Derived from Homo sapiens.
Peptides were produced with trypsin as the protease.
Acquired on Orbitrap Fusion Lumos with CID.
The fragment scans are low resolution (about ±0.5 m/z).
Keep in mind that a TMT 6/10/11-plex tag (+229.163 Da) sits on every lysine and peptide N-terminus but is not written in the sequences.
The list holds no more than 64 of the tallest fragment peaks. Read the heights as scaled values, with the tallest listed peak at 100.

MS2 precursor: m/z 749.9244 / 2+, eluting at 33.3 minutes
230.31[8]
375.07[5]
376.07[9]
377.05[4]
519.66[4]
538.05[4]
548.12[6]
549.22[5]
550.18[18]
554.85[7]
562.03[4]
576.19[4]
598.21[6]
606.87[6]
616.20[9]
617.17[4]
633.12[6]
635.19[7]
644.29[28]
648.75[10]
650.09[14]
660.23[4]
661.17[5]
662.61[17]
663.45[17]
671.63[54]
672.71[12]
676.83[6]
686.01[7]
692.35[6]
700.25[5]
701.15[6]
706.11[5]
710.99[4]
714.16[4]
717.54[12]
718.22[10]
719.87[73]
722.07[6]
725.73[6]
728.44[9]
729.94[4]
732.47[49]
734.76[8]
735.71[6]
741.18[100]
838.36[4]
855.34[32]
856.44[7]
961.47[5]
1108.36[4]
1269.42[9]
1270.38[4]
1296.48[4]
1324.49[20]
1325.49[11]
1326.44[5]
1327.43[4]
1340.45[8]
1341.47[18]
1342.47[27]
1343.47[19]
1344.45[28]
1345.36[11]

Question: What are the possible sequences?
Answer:
* GKPGYFSER (very strong, 99%)

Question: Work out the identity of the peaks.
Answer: 538.05 y4; 701.15 y5; 855.34 y7; 606.87 y8^2; 644.29 b2; 961.47 b5; 1108.36 b6; 1324.49 b8; 662.61 b8^2; 616.20 a2; 1296.48 a8; 856.44 y7 13C; 1325.49 b8 13C

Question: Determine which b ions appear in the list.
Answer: b2, b5, b6 and b8.